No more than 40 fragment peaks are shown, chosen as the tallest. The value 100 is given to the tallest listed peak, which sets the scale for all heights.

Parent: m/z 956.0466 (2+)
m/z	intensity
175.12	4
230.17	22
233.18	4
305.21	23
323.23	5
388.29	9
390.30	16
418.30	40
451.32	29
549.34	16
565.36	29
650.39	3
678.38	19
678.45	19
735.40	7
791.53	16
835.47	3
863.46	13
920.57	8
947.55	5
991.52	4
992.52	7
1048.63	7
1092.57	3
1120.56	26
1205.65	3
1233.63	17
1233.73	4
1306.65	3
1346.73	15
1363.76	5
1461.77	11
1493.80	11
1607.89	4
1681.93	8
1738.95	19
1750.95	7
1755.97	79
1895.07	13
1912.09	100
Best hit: (tmtpro)-IMEGQQELLNK(tmtpro)
Confidence in the match: very strong
Other possibilities: n/a
Modifications: a TMTpro tag on the N-terminus and a TMTpro tag on K11
Monoisotopic mass: 1910.0792 Da
Error: -0.3 ppm
Bonds covered: 10 of 10
Source protein: Lupus La protein (SSB, A0A9F2R6I9)
Location: 318-328
Measured neutral mass: 1910.079 Da
Stretches of unproven order: none
Peak assignments:
305.21	tag ion
390.30	a1
418.30	b1
451.32	y1
549.34	b2
565.36	y2
650.39	a3
678.38	b3
678.45	y3
735.40	b4
791.53	y4
835.47	a5
863.46	b5
920.57	y5
991.52	b6
1048.63	y6
1092.57	a7
1120.56	b7
1346.73	b9
1493.80	y10

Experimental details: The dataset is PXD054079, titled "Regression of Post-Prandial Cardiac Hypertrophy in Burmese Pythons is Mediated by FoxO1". The biological material was derived from Python bivittatus. The sample: material: heart ventricle tissue; mixed: pooled feeding timepoints (TMT multiplex). Protease used: trypsin. These spectra were measured on Q Exactive HF-X. Fragments with a clear isotope pattern were recalculated as singly charged ions.